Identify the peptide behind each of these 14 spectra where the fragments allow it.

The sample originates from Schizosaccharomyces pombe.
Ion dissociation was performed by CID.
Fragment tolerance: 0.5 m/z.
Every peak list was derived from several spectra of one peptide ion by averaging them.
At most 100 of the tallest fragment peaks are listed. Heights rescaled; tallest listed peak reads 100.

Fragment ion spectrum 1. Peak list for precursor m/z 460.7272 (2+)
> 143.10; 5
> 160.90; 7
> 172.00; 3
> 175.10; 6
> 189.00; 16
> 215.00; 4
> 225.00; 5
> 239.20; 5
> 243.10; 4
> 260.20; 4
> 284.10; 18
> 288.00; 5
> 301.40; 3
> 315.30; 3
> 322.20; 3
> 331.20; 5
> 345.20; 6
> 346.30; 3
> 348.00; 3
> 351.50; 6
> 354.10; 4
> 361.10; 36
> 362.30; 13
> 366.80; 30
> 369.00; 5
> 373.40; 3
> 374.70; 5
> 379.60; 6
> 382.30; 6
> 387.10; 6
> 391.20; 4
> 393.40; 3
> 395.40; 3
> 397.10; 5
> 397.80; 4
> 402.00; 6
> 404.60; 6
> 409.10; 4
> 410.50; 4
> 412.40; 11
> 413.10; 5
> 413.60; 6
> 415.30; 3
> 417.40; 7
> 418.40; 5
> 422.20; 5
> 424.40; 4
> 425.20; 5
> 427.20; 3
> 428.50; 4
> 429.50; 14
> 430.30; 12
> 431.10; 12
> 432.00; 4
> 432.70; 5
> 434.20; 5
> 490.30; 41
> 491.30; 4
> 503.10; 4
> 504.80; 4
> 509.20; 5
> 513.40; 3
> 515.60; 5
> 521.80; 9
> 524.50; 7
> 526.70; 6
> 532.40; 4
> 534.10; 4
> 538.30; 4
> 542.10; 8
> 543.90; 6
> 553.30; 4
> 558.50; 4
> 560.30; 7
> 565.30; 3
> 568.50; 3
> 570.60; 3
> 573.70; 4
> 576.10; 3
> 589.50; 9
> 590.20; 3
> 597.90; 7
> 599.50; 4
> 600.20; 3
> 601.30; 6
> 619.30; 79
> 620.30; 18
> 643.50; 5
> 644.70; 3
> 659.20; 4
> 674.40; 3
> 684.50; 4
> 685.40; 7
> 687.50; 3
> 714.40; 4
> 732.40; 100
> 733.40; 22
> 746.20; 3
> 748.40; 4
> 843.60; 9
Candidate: STLEEWR (99%)
Molecular formula: C40H61N11O14; Explained intensity: 48%; Organism: Schizosaccharomyces pombe
Interpreted peaks: {"175.10": "y1", "189.00": "b2", "284.10": "b3-H2O", "361.10": "y2", "362.30": "y2 isotope", "366.80": "y5++", "490.30": "y3", "491.30": "y3 isotope", "560.30": "b5", "601.30": "y4-H2O", "619.30": "y4", "620.30": "y4 isotope", "714.40": "y5-H2O", "732.40": "y5", "733.40": "y5 isotope"}

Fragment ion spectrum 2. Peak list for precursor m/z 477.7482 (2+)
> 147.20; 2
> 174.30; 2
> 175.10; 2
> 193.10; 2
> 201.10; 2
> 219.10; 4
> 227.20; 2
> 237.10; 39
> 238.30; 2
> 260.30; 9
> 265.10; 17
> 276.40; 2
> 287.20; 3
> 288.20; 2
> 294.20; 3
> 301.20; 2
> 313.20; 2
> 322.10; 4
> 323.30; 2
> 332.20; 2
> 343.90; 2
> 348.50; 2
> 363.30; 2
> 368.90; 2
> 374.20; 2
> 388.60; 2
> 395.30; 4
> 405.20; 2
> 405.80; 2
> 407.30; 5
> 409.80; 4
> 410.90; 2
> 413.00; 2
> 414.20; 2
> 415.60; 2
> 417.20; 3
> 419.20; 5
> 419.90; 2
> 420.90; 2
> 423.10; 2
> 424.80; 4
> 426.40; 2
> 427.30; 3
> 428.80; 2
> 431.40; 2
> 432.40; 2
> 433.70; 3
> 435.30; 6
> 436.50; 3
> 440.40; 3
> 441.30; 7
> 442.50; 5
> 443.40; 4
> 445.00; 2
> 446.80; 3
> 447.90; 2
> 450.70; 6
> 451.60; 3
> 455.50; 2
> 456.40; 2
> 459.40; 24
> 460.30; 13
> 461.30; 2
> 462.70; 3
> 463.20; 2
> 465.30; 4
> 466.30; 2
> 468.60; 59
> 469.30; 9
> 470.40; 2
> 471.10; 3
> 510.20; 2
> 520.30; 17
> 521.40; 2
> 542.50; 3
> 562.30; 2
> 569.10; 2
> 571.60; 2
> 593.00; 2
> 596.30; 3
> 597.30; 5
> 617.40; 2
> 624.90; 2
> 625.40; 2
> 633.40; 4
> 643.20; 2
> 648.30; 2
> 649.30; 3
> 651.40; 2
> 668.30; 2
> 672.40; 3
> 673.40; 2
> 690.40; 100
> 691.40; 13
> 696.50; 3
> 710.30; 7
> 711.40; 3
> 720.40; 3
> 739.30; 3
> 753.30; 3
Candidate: TYGLTNTGK (99%)
Molecular formula: C41H67N11O15; Explained intensity: 51%; Organism: Schizosaccharomyces pombe
Interpreted peaks: {"147.20": "y1", "237.10": "a2", "265.10": "b2", "287.20": "y3-H2O", "294.20": "a3", "322.10": "b3", "417.20": "b4-H2O", "419.20": "y4", "435.30": "b4", "468.60": "precursor-H2O++", "520.30": "y5", "521.40": "y5 isotope", "672.40": "y7-H2O", "690.40": "y7", "691.40": "y7 isotope"}

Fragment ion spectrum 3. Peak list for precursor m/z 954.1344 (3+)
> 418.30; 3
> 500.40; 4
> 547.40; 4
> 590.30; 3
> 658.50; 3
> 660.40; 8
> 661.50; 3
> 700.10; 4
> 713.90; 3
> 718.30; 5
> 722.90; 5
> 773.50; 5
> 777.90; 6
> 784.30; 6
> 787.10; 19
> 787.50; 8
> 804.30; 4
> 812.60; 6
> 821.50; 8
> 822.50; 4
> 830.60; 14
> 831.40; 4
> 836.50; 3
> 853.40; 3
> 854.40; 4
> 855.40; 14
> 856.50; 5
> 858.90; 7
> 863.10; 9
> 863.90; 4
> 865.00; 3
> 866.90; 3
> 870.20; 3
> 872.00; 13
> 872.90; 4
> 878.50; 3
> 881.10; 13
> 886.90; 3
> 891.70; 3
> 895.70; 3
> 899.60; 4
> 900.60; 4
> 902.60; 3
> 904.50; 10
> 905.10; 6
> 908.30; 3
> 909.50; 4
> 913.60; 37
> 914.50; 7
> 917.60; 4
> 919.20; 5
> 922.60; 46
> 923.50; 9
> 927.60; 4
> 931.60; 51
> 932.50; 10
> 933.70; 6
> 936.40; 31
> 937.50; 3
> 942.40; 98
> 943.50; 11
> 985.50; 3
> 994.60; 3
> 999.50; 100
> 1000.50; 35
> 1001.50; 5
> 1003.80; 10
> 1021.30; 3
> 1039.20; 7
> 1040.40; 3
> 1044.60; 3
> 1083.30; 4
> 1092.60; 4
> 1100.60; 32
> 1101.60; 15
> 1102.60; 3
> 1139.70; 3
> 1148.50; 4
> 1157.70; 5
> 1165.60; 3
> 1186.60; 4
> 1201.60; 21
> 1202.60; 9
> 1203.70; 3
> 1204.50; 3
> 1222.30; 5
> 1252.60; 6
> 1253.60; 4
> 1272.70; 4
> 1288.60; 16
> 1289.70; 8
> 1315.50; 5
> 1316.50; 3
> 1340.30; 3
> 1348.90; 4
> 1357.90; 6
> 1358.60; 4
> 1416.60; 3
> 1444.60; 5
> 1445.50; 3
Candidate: YSPIHADAPSFEEQSTTPEILETGIK (99%)
Molecular formula: C127H194N30O45; Explained intensity: 48%; Organism: Schizosaccharomyces pombe
Interpreted peaks: {"418.30": "y4", "660.40": "y6", "661.50": "y6 isotope", "784.30": "b7", "787.10": "b14++", "830.60": "b15++", "855.40": "b8", "856.50": "b8 isotope", "872.00": "b16-H2O++", "881.10": "b16++", "922.60": "b17-H2O++", "931.60": "b17++", "999.50": "y9", "1000.50": "y9 isotope", "1003.80": "y18++", "1100.60": "y10", "1101.60": "y10 isotope", "1201.60": "y11", "1202.60": "y11 isotope", "1288.60": "y12", "1289.70": "y12 isotope", "1315.50": "b12", "1316.50": "b12 isotope", "1444.60": "b13", "1445.50": "b13 isotope"}

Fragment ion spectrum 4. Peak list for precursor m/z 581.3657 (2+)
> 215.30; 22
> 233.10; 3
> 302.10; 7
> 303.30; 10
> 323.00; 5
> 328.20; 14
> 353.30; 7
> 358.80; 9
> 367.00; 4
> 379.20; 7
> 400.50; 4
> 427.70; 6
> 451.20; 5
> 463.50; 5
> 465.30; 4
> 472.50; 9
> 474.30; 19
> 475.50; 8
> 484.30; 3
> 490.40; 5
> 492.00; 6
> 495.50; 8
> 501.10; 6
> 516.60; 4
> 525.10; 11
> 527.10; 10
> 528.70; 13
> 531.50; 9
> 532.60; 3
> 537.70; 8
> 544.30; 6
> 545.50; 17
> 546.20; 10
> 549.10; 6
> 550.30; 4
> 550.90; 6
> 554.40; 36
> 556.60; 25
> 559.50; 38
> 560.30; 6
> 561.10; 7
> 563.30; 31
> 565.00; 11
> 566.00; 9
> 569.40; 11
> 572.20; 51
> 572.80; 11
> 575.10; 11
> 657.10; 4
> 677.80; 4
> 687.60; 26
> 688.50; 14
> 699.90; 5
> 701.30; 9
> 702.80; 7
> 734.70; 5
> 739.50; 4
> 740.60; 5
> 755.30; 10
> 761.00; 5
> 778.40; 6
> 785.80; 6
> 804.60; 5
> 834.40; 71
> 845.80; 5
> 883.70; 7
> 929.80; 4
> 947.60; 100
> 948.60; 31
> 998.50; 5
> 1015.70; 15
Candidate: TLLFQSIVIK (99%)
Molecular formula: C56H96N12O14; Explained intensity: 47%; Organism: Schizosaccharomyces pombe
Interpreted peaks: {"215.30": "b2", "328.20": "b3", "472.50": "y4", "474.30": "y8++", "559.50": "y5", "572.20": "precursor-H2O++", "687.60": "y6", "688.50": "y6 isotope", "834.40": "y7", "929.80": "y8-H2O", "947.60": "y8", "948.60": "y8 isotope", "1015.70": "b9"}

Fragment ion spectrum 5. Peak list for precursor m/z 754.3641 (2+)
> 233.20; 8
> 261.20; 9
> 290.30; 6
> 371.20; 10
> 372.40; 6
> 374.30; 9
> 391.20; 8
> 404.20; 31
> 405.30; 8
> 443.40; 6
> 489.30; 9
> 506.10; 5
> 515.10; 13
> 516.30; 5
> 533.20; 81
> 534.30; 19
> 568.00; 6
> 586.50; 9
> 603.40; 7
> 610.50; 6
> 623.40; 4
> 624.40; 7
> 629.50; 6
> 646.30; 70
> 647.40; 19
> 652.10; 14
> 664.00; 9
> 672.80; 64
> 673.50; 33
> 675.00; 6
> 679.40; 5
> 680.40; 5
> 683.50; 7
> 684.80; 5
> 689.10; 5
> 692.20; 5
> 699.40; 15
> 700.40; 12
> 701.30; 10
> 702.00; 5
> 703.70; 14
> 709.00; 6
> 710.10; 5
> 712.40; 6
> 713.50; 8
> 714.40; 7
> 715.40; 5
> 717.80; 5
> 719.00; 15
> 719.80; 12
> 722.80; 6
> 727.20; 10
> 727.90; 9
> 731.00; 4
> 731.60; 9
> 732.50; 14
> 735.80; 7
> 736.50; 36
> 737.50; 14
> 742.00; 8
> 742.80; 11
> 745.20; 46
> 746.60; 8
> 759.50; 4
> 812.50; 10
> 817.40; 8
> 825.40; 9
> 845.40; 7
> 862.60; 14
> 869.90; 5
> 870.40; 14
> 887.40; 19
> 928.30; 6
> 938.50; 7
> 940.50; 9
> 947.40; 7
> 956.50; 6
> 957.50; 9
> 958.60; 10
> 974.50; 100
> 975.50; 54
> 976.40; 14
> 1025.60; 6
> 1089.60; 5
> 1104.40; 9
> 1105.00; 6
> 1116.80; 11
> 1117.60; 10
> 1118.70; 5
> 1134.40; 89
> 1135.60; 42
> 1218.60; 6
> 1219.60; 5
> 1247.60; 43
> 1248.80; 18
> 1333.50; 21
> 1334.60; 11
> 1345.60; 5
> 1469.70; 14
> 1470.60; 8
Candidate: YPLC(cam)SQLIENDR (99%)
Molecular formula: C64H102N18O22S; Explained intensity: 52%; Organism: Schizosaccharomyces pombe
Interpreted peaks: {"233.20": "a2", "261.20": "b2", "371.20": "y6-H2O++", "374.30": "b3", "404.20": "y3", "405.30": "y3 isotope", "533.20": "y4", "603.40": "b5-H2O", "624.40": "y10++", "646.30": "y5", "647.40": "y5 isotope", "664.00": "y11-H2O++", "672.80": "y11++", "745.20": "precursor-H2O++", "759.50": "y6", "845.40": "b7-NH3", "870.40": "y7-NH3", "887.40": "y7", "956.50": "y8-H2O", "957.50": "b8-H2O or y8-NH3", "974.50": "y8", "1104.40": "b9", "1134.40": "y9", "1135.60": "y9 isotope", "1218.60": "b10", "1219.60": "b10 isotope", "1247.60": "y10", "1333.50": "b11", "1334.60": "b11 isotope"}

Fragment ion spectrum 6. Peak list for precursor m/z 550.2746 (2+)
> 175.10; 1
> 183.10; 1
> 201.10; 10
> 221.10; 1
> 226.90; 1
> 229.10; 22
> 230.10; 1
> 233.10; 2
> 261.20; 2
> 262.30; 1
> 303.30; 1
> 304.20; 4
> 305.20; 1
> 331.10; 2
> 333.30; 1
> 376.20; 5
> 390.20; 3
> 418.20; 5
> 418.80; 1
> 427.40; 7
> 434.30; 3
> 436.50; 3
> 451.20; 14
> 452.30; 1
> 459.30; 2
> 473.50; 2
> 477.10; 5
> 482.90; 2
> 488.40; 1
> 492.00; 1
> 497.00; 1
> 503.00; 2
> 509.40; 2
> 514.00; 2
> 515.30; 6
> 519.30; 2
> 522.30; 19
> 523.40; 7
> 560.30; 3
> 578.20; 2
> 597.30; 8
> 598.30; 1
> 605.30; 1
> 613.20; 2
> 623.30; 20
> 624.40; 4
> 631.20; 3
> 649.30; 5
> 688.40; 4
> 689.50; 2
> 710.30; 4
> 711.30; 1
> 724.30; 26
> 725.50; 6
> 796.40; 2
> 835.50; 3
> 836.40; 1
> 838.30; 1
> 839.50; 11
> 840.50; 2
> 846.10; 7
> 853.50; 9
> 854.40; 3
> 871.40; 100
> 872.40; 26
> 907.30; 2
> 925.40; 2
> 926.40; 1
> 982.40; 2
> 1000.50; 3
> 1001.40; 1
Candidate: VEFTTAFER (99%)
Molecular formula: C50H74N12O16; Explained intensity: 69%; Organism: Schizosaccharomyces pombe
Interpreted peaks: {"201.10": "a2", "229.10": "b2", "304.20": "y2", "376.20": "b3", "451.20": "y3", "452.30": "y3 isotope", "477.10": "b4", "522.30": "y4", "523.40": "y4 isotope", "560.30": "b5-H2O", "578.20": "b5", "623.30": "y5", "624.40": "y5 isotope", "631.20": "b6-H2O", "649.30": "b6", "724.30": "y6", "853.50": "y7-H2O", "871.40": "y7", "872.40": "y7 isotope", "1000.50": "y8", "1001.40": "y8 isotope"}

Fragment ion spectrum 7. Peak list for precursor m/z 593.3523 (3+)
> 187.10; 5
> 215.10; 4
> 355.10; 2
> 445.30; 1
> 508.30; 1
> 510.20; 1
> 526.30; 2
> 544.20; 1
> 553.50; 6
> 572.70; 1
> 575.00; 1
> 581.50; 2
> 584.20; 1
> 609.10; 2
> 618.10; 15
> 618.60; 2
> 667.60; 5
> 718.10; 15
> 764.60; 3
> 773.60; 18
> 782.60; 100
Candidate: TIETVEGGGIVVLLLHK (90%)
Molecular formula: C81H140N20O24; Explained intensity: 90%; Organism: Schizosaccharomyces pombe
Interpreted peaks: {"187.10": "a2", "215.10": "b2", "526.30": "b5-H2O", "553.50": "y11++", "618.10": "y12++", "667.60": "y13++", "718.10": "y14++", "773.60": "y15-H2O++", "782.60": "y15++"}

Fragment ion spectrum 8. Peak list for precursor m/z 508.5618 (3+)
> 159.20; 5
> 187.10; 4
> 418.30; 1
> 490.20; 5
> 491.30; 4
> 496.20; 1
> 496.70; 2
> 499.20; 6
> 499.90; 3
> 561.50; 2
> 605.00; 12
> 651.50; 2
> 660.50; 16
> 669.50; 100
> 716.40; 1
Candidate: SVESSEKDEDEAAK (90%)
Molecular formula: C60H98N16O30; Explained intensity: 88%; Organism: Schizosaccharomyces pombe
Interpreted peaks: {"159.20": "a2", "187.10": "b2", "418.30": "y4", "490.20": "b5", "561.50": "y10++", "605.00": "y11++", "660.50": "y12-H2O++", "669.50": "y12++"}

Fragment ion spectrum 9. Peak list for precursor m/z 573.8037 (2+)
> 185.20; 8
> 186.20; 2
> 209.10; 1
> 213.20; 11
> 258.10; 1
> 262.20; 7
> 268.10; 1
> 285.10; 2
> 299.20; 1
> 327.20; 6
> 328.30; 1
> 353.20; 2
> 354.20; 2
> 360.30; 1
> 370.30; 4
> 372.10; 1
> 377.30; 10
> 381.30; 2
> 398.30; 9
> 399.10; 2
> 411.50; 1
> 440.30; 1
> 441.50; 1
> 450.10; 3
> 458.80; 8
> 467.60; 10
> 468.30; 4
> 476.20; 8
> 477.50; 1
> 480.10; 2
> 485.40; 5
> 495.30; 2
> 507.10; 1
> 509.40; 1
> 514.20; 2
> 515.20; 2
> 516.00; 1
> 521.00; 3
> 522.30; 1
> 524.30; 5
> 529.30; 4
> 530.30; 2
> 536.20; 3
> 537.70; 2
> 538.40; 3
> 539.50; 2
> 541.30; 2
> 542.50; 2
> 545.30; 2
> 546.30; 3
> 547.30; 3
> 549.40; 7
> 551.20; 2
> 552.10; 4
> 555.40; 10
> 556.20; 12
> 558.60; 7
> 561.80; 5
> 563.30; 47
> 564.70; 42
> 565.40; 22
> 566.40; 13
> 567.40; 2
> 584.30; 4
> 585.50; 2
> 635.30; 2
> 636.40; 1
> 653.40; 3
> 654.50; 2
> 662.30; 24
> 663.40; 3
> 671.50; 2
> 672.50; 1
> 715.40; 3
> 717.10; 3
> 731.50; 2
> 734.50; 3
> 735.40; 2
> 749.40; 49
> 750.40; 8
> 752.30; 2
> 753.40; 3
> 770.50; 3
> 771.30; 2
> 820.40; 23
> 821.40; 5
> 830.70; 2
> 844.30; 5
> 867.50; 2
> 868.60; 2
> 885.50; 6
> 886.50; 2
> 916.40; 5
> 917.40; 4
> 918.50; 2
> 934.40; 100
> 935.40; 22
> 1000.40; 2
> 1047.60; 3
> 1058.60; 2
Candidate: VLNASVSVDDK (99%)
Molecular formula: C48H83N13O19; Explained intensity: 70%; Organism: Schizosaccharomyces pombe
Interpreted peaks: {"185.20": "a2", "213.20": "b2", "262.20": "y2", "327.20": "b3", "370.30": "a4", "377.30": "y3", "381.30": "b4-NH3", "398.30": "b4", "399.10": "b4 isotope", "458.80": "y9-H2O++", "467.60": "y9++", "468.30": "b5-NH3", "476.20": "y4", "485.40": "b5", "524.30": "y10++", "545.30": "y5-H2O", "546.30": "y5-NH3", "563.30": "y5", "564.70": "precursor-H2O++", "584.30": "b6", "653.40": "b7-H2O", "662.30": "y6", "663.40": "y6 isotope", "671.50": "b7", "749.40": "y7", "750.40": "y7 isotope", "753.40": "b8-NH3", "770.50": "b8", "820.40": "y8", "821.40": "y8 isotope", "885.50": "b9", "886.50": "b9 isotope", "916.40": "y9-H2O", "934.40": "y9", "935.40": "y9 isotope", "1047.60": "y10"}

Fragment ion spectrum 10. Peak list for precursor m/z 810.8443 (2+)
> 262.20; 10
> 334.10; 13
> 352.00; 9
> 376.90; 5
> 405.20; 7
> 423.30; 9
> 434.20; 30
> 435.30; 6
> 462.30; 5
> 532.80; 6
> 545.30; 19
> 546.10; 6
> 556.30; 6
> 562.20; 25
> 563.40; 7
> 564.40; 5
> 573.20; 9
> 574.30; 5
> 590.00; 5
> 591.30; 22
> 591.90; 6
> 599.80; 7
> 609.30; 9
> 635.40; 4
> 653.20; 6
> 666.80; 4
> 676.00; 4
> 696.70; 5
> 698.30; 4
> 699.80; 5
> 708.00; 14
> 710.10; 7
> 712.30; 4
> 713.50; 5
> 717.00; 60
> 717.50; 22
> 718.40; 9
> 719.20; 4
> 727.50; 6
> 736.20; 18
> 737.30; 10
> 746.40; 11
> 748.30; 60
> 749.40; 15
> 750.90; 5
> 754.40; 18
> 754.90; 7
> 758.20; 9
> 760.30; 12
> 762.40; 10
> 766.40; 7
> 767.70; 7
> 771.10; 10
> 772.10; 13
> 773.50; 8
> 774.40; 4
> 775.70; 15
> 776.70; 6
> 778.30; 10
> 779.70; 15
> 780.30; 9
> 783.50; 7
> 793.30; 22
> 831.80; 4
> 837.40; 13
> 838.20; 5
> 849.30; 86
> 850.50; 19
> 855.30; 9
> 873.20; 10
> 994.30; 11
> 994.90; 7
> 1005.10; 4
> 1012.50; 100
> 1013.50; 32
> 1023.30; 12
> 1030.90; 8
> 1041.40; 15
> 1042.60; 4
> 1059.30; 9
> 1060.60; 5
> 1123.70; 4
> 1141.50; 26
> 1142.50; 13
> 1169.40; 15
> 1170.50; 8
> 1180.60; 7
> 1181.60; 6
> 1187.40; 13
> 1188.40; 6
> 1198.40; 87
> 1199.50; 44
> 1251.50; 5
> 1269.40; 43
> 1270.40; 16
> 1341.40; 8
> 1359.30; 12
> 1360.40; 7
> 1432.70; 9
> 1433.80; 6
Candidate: TSYAGEYTWQGDDK (99%)
Molecular formula: C71H97N17O27; Explained intensity: 61%; Organism: Schizosaccharomyces pombe
Interpreted peaks: {"262.20": "y2", "334.10": "b3-H2O", "352.00": "b3", "405.20": "b4-H2O", "423.30": "b4", "434.20": "y4", "435.30": "y4 isotope", "462.30": "b5-H2O", "562.20": "y5", "591.30": "b6-H2O", "599.80": "y10++", "609.30": "b6", "635.40": "y11++", "717.00": "y12++", "748.30": "y6", "749.40": "y6 isotope", "760.30": "y13++", "849.30": "y7", "855.30": "b8-H2O", "873.20": "b8", "1012.50": "y8", "1013.50": "y8 isotope", "1041.40": "b9-H2O", "1042.60": "b9-H2O isotope", "1059.30": "b9", "1141.50": "y9", "1142.50": "y9 isotope", "1169.40": "b10-H2O", "1187.40": "b10", "1188.40": "b10 isotope", "1198.40": "y10", "1199.50": "y10 isotope", "1251.50": "y11-H2O", "1269.40": "y11", "1270.40": "y11 isotope", "1432.70": "y12", "1433.80": "y12 isotope"}

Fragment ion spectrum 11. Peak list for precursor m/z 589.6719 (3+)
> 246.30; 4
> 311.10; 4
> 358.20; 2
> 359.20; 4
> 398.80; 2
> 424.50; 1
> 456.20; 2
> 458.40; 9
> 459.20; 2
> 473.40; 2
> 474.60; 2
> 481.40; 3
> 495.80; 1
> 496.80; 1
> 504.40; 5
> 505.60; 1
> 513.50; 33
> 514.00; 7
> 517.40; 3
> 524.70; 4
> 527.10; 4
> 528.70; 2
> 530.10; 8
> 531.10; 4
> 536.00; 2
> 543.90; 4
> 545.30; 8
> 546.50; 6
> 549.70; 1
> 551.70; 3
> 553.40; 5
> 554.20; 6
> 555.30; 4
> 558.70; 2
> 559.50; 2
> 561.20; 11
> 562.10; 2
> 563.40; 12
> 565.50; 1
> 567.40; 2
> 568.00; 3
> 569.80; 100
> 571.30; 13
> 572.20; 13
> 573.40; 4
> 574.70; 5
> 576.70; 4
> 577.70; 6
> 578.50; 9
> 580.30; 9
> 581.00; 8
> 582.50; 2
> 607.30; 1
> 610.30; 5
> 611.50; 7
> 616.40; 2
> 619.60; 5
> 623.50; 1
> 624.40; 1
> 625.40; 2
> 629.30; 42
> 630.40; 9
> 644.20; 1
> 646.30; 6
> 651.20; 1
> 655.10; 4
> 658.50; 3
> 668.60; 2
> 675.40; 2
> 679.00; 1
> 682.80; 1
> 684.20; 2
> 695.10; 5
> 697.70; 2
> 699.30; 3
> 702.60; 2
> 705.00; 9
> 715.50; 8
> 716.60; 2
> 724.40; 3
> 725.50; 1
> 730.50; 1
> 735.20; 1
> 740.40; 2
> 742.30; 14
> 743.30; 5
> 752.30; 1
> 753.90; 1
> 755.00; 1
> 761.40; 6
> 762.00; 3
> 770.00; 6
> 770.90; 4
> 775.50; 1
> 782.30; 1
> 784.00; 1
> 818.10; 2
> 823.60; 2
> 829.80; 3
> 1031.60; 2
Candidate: VEETAVLPNVGSIVLAR (99%)
Molecular formula: C78H135N21O25; Explained intensity: 52%; Organism: Schizosaccharomyces pombe
Interpreted peaks: {"359.20": "y3", "458.40": "y4", "513.50": "y10++", "530.10": "b5", "531.10": "b5 isotope", "561.20": "y11-H2O++ or y11-NH3++", "569.80": "y11++", "571.30": "y5", "629.30": "b6", "630.40": "b6 isotope", "658.50": "y6", "705.00": "b14++", "715.50": "y7", "716.60": "y7 isotope", "724.40": "b7-H2O", "725.50": "b7-H2O isotope", "742.30": "b7", "743.30": "b7 isotope", "770.00": "y15++"}

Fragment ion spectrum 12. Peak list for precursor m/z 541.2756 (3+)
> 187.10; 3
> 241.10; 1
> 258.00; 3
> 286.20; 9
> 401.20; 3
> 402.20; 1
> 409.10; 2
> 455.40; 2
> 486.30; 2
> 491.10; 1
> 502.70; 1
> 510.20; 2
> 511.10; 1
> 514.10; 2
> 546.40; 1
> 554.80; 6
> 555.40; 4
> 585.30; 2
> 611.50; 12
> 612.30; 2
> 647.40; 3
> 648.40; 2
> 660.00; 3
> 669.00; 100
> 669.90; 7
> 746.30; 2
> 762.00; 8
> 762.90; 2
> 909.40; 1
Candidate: VWDIAGAYVTHSFR (99%)
Molecular formula: C76H108N20O20; Explained intensity: 80%; Organism: Schizosaccharomyces pombe
Interpreted peaks: {"286.20": "b2", "401.20": "b3", "402.20": "b3 isotope", "455.40": "y7++", "486.30": "a4", "554.80": "y10++", "611.50": "y11++", "647.40": "y5", "648.40": "y5 isotope", "660.00": "y12-H2O++", "669.00": "y12++", "762.00": "y13++", "909.40": "y7"}

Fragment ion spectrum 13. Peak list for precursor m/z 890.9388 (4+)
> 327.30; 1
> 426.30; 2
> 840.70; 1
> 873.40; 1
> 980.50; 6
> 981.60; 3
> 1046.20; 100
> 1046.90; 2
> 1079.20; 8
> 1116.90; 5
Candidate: VNLVPVPSDSQTSQHYEAVLVAPDHYGDFTFK (60%) or something unlisted (40%)
Interpreted peaks: {"327.30": "b3", "426.30": "b4", "1046.20": "y28+++ or y18-H2O++", "1079.20": "y29+++", "1116.90": "y30+++"}

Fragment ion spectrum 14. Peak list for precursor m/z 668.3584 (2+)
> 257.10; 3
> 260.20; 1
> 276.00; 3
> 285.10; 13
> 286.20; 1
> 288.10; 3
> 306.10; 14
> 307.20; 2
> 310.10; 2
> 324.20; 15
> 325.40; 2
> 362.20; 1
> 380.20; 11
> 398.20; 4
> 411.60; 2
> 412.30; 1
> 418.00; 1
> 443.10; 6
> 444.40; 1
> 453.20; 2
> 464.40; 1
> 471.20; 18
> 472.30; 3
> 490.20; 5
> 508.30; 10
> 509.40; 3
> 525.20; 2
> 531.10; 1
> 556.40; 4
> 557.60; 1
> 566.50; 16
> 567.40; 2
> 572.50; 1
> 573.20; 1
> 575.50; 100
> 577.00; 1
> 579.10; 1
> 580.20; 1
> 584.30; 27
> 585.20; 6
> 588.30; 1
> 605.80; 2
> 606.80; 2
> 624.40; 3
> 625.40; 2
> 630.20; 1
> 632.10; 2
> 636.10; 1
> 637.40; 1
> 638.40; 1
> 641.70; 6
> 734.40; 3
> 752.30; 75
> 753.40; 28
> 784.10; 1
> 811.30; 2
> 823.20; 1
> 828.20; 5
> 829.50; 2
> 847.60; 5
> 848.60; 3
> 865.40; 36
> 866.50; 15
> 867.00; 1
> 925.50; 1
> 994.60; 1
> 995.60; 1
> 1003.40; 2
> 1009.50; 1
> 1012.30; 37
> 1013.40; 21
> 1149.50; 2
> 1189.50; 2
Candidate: SVHFLPFPTYK (99%)
Molecular formula: C67H94N14O15; Explained intensity: 80%; Organism: Schizosaccharomyces pombe
Interpreted peaks: {"306.10": "b3-H2O", "310.10": "y2", "324.20": "b3", "443.10": "a4", "471.20": "b4", "472.30": "b4 isotope", "490.20": "y4-H2O", "508.30": "y4", "509.40": "y4 isotope", "566.50": "y9-H2O++ or b5-H2O", "575.50": "y9++", "584.30": "b5", "585.20": "b5 isotope", "734.40": "y6-H2O", "752.30": "y6", "753.40": "y6 isotope", "828.20": "b7", "847.60": "y7-H2O", "848.60": "y7-H2O isotope", "865.40": "y7", "866.50": "y7 isotope", "1012.30": "y8", "1013.40": "y8 isotope", "1189.50": "b10"}